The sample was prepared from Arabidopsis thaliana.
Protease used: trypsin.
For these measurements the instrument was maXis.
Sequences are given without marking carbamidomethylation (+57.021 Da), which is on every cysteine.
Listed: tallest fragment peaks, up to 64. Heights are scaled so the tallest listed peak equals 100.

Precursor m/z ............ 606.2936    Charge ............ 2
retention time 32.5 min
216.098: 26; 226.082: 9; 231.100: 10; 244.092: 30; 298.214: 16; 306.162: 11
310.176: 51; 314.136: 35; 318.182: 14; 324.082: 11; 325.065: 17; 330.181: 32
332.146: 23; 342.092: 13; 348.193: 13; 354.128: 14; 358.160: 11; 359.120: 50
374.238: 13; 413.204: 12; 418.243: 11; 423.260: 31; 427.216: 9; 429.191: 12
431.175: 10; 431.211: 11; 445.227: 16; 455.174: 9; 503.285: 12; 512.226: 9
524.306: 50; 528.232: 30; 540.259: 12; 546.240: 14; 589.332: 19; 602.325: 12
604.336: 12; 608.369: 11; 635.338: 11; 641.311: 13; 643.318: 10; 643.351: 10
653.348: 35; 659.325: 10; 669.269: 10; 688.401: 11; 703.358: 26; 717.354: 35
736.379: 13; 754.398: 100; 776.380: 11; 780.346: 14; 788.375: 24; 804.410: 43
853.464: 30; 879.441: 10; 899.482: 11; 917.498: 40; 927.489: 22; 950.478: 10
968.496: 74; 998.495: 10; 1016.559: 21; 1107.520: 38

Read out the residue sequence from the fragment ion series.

Neutral precursor mass: 1210.573 Da, from m/z 606.2936 at charge 2+.

Reading from the C-terminal end, the y series starts at water plus a proton (19.018):
y2 310.176: +291.158 = a mass that would fit K + Y
y3 423.260: +113.084 = L/I
y4 524.306: +101.046 = T
y5 653.348: +129.042 = E
y6 754.398: +101.050 = T
y7 853.464: +99.066 = V
y8 968.496: +115.032 = D
Mass difference, last y ion to MH+: 243.08 = a mass that would fit D + Q, or E + N, or G + W

Series: b; read from: N-terminus; start: a proton (1.007):
b2 244.092: +243.085 = a mass that would fit D + Q, or E + N, or G + W
b3 359.120: +115.028 = D

That gives [243.085]DVTETL[291.158]; these steps do not settle the rest. Leu and Ile weigh the same, so both are written L.

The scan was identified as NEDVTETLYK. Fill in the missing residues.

243.085: NE, 243.086 by calculation
291.158: YK, 291.158 by calculation
Calculated mass 1210.572 Da; observed 1210.573 Da.

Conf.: near certain, 99%
Fragment matches: y2+ +YK (310.176), y3+ +L (423.260), y4+ +T (524.306), y5+ +E (653.348), y6+ +T (754.398), y7+ +V (853.464), y8+ +D (968.496), b2+ +NE (244.092), b3+ +D (359.120), y5-H2O+ (635.338), y6-H2O+ (736.379), y8-H2O+ (950.478), b2-H2O+ (226.082), b3-NH3+ (342.092), a2+ (216.098), int. TET-H2O (314.136), int. TET (332.146), int. VTET (431.211), int. TETL (445.227)